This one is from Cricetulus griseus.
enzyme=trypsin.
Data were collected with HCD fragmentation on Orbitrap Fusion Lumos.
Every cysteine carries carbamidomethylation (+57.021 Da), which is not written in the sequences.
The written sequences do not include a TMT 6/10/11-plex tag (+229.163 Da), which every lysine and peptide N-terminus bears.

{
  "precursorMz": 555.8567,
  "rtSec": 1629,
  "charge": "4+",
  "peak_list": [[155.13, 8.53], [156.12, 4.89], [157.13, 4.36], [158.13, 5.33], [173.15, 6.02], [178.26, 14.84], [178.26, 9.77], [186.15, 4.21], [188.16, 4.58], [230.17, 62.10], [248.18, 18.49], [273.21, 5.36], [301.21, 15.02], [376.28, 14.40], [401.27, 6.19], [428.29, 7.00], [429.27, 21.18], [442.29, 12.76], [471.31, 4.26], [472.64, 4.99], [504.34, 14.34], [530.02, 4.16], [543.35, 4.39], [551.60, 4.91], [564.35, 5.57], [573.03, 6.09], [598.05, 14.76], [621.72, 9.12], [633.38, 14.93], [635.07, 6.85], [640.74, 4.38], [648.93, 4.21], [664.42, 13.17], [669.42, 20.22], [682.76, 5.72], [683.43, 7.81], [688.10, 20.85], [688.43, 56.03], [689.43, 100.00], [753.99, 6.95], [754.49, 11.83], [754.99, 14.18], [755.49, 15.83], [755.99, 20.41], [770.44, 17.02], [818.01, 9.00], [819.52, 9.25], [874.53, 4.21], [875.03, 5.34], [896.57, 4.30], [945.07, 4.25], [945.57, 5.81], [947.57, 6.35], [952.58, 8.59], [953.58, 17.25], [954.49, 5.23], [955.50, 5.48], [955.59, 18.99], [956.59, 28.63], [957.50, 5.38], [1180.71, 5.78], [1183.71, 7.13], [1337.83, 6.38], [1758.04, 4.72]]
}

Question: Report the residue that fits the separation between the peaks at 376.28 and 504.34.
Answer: Gap of 128.06 observed, consistent with residue mass 128.06 for glutamine (Q).

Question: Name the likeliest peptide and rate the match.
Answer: AQPKPLKHEQK [confident, 99%]

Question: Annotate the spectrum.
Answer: whole tag 230.17, a1 273.21, b1 301.21, y1 376.28, a2 401.27, b2 429.27, b4++ 442.29, y2 504.34, b8+++ 530.02, p-NH3++++ 551.60, y5++ 564.35, b9+++ 573.03, y9+++ 598.05, y3 633.38, y10+++ 640.74, y7++ 669.42, y4 770.44, y9++ 896.57, y7 1337.83

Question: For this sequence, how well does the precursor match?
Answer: The error is +2.3 ppm relative to the theoretical m/z of 555.8554.

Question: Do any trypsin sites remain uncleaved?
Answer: The sequence shows 1: after K7.

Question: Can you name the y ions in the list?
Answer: y1, y2, y3, y4, y5, y7, y9 and y10.